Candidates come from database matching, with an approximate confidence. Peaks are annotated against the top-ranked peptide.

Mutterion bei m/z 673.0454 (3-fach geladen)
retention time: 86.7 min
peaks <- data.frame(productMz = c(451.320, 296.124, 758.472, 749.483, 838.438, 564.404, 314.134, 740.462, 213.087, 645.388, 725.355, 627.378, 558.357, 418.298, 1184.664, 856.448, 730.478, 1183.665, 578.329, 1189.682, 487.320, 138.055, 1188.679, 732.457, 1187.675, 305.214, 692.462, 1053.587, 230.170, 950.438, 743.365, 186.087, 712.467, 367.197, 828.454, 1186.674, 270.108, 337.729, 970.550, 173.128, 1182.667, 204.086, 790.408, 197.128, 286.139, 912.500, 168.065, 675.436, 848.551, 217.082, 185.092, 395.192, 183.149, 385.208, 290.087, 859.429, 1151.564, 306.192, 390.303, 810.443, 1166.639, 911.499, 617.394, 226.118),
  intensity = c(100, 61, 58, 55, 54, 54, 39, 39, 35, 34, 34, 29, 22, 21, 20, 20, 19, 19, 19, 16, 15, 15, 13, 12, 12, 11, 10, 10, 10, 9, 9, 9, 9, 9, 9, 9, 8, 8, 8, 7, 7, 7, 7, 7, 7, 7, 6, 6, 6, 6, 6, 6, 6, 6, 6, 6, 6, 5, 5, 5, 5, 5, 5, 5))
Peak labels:
451.320 y1+ +K(+304.21)
564.404 y2+ +L
692.462 y3+ +Q
749.483 y4+ +G
848.551 y5+ +V
418.298 b1+ +(+304.21)-L
743.365 b4+ +S(+79.97)AS
856.448 b5+ +L
675.436 y3-NH3+
732.457 y4-NH3+
487.320 b2-H3PO4+
558.357 b3-H3PO4+
645.388 b4-H3PO4+
725.355 b4-H2O+
758.472 b5-H3PO4+
838.438 b5-H2O+
970.550 b7-H3PO4+
1151.564 b8-H2O+
390.303 a1+
828.454 a5+
185.092 int PD-CO
186.087 int GQ
213.087 int PD
217.082 int DT
296.124 int PDT-H2O
314.134 int PDT
305.214 whole tag
Assignment: (+304.21)-LS(+79.97)ASLPDTVGQLK(+304.21)
Match probability: 99%
Mods: a TMTpro tag on the N-terminus, phosphorylation on S2 and a TMTpro tag on K13
Chemical formula: C74[13C]14H152N17[15N]4O29P
Precursor error: -0.5 ppm
Share of listed intensity explained: 65%
Cleavages seen: 8 of 12
Taxon: Homo sapiens
Neutral mass: 2016.114 Da

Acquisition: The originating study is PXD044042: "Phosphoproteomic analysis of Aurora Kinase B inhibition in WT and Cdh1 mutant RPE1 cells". Sample from Homo sapiens. Sample details: strain: RPE1; material: cells; tmt mix: wild type and Cdh1 mutant, barasertib and untreated. Protease: trypsin. The spectra come from Orbitrap Eclipse, and fragmentation was by HCD.